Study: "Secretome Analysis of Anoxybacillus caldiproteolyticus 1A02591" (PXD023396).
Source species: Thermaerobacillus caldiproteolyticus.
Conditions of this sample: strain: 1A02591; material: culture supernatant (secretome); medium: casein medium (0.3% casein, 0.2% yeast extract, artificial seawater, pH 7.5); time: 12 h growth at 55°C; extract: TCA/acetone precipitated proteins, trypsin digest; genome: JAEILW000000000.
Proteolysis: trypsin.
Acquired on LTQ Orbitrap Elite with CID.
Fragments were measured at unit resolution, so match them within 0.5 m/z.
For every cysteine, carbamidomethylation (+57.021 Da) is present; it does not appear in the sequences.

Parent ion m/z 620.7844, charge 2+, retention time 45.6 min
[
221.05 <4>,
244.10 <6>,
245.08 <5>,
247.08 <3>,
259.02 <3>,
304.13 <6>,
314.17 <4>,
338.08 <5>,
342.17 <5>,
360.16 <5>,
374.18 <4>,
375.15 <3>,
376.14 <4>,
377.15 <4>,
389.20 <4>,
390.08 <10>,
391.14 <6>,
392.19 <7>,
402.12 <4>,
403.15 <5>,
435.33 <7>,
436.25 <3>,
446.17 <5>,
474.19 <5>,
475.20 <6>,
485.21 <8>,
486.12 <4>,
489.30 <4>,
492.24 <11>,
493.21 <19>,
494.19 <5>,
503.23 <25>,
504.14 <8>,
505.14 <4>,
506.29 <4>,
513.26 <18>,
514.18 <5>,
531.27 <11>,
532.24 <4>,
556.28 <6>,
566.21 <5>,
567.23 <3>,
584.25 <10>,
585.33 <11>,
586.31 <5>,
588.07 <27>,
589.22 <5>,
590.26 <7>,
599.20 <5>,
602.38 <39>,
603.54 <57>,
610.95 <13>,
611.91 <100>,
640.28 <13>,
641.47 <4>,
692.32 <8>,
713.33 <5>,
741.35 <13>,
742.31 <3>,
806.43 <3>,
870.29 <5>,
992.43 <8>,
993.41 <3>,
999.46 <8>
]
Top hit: QIEETFGCTR
Match confidence: firm
PTMs: only the fixed ones
Elemental formula: C51H81N15O19S
Calculated monoisotopic mass: 1239.5554 Da
Precursor mass error: -0.9 ppm
Intensity explained: 30%
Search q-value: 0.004
Source protein: DegV family protein with EDD domain (HNR31_001663, A0A7V9Z6C9)
Residues: 248-257
Precursor neutral mass: 1239.554 Da
Order taken from the database: Q1-I2, G7-R10
Annotated peaks: y4+ (493.21), y5+ (640.28), y6+ (741.35), y7+ (870.29), y8+ (999.46), y4-H2O+ (475.20), b5-NH3+ (584.25), p-H2O++ (611.91), y4+ iso1 (494.19), y5+ iso1 (641.47), y6+ iso1 (742.31)